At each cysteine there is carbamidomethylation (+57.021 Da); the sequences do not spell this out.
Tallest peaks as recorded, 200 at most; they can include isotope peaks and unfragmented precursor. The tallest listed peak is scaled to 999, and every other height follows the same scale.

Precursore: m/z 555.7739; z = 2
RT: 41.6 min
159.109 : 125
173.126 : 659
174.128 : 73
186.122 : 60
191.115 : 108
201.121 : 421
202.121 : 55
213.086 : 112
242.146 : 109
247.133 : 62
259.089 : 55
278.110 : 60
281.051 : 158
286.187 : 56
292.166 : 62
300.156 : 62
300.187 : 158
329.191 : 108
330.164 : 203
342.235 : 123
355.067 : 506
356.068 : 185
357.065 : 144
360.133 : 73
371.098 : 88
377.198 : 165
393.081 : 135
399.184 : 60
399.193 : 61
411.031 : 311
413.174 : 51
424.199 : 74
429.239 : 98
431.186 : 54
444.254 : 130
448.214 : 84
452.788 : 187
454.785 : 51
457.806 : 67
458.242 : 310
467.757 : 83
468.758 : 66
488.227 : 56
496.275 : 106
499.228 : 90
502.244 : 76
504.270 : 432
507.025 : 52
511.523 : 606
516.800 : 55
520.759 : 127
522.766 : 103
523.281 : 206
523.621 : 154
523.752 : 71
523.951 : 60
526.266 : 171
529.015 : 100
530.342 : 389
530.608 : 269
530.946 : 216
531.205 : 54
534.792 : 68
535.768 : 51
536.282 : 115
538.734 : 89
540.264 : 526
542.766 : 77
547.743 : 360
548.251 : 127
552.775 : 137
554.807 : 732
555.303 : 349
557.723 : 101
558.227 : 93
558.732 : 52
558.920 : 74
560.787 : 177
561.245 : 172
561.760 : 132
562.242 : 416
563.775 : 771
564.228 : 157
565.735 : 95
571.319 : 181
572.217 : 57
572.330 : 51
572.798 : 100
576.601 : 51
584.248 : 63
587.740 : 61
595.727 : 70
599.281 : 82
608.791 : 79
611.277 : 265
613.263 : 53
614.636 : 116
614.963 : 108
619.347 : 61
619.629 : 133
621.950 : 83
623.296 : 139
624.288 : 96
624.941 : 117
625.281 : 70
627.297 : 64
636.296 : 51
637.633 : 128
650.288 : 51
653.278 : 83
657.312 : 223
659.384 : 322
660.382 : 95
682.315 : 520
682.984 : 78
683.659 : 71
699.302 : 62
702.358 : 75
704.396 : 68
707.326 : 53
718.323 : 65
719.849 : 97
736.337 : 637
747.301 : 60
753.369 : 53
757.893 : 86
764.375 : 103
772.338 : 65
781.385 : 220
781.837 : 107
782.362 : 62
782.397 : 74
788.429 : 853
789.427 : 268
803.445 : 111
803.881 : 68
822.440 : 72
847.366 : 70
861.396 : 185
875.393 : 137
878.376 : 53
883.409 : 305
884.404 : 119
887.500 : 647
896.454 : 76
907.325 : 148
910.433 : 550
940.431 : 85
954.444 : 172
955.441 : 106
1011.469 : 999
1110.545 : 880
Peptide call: VTVEQDYEK [75%] or another sequence or form [25%]
Fragment assignments: 173.126 -> a2; 174.128 -> a2 iso1; 201.121 -> b2; 300.187 -> b3; 429.239 -> b4; 540.264 -> b5-NH3; 682.315 -> y5; 910.433 -> y7; 1011.469 -> y8; 1110.545 -> parent

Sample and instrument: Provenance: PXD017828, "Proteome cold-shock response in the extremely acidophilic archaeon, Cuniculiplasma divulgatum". The sample analysed here came from Cuniculiplasma divulgatum. The study asks how the acidophilic archaeon Cuniculiplasma divulgatum responds to a short cold shock. Triplicate exponential cultures grown at 37 °C were split; one half was placed at 0 °C for 3 h while the other half stayed at 37 °C, and intracellular proteomes were compared by label-free quantification. Cells bead-beaten in ammonium bicarbonate with protease inhibitors; RapiGest denaturation, DTT/iodoacetamide, overnight trypsin digestion; glycophosphorylase B standard spiked; nanoACQUITY UPLC with SYNAPT G2-Si label-free quantification. Sample details: strain: S5 (JCM 30642T); material: cells; medium: modified DSMZ medium 88. Cleaved with trypsin.